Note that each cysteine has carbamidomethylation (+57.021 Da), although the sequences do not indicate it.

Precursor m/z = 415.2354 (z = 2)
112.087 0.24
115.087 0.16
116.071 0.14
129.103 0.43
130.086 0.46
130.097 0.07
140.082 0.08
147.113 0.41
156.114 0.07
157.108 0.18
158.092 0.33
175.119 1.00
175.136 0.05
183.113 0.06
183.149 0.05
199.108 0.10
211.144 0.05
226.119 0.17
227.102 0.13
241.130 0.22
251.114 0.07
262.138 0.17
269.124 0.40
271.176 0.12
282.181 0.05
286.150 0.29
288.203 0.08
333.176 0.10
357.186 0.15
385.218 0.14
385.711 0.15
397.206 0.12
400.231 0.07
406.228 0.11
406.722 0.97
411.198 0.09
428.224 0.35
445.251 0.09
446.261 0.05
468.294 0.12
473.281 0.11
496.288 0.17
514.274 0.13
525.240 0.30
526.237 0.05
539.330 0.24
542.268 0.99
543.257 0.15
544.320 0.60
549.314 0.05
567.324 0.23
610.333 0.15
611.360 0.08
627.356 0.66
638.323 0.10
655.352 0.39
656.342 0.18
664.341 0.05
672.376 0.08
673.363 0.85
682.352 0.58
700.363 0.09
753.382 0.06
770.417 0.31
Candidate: REAANLR, confident
Modified residues: none
Theoretical neutral mass: 828.4566 Da
Precursor error: -0.4 ppm
Cleavages seen: 6 of 6
Protein: Transport and Golgi organization protein 1 homolog (MIA3, Q5JRA6)
Location: 1617-1623
Protein's organism: Homo sapiens
Identified fragments:
imm. R-NH3 112.087
y1-H2O 157.108
y1-NH3 158.092
y1 175.119
b2-NH3 269.124
y2-NH3 271.176
b2 286.150
y2 288.203
b3 357.186
y3-NH3 385.218
a4 400.231
prec-H2O 2+ 406.228
prec-NH3 2+ 406.722
b4-NH3 411.198
b4 428.224
y4 473.281
a5 514.274
b5-NH3 525.240
b5 542.268
y5 544.320
a6 627.356
b6-NH3 638.323
b6 655.352
y6 673.363

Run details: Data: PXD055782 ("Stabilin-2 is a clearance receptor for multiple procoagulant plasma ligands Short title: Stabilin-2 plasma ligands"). Sample from Homo sapiens. Recorded for this sample: material: cultured cells incubated with human plasma; treatment: human plasma and biotin (TurboID proximity labeling); extract: streptavidin pull-down of biotinylated proteins. Cleaved with trypsin. Spectra from Q Exactive, fragmentation method HCD.